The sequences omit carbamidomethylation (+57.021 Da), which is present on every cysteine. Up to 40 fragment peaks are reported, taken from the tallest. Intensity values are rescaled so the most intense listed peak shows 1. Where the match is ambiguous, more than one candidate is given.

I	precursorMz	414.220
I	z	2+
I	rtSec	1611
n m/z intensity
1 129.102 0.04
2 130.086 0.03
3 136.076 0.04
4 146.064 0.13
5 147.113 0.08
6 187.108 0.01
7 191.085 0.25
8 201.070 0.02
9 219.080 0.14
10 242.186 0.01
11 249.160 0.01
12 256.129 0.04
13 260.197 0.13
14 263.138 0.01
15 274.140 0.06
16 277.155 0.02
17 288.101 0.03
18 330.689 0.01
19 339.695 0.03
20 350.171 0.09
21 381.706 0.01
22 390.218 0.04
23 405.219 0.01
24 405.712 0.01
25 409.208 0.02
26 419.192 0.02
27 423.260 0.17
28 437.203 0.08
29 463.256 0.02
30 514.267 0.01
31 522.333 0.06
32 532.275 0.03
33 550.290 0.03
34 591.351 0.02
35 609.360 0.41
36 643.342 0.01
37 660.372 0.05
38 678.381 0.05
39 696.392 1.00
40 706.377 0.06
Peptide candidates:
  MSSVYLK | very high
Modified residues: none
Monoisotopic mass: 826.4259 Da
Matched intensity: 87%
Precursor neutral mass: 826.425 Da
Order not fixed by the main ion series: none
Ions assigned:
m/z 147.113: y1
m/z 260.197: y2
m/z 423.260: y3
m/z 522.333: y4
m/z 609.360: y5
m/z 696.392: y6
m/z 219.080: b2
m/z 129.102: y1-H2O
m/z 130.086: y1-NH3
m/z 242.186: y2-H2O
m/z 591.351: y5-H2O
m/z 678.381: y6-H2O
m/z 339.695: y6-H2O^2
m/z 201.070: b2-H2O
m/z 288.101: b3-H2O
m/z 191.085: a2
m/z 405.219: p-H2O^2
m/z 187.108: internal SV
m/z 249.160: internal YL-CO
m/z 256.129: internal SSV-H2O
m/z 263.138: internal VY
m/z 274.140: internal SSV
m/z 277.155: internal YL
m/z 350.171: internal SVY
m/z 437.203: internal SSVY
m/z 463.256: internal SVYL
m/z 136.076: immonium Y

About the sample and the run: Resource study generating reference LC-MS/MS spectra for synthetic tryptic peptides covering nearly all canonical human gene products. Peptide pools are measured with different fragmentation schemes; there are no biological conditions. Recorded for this sample: run type: standard. Spectra were acquired by HCD fragmentation. No biological sample was used; the peptides were synthesised.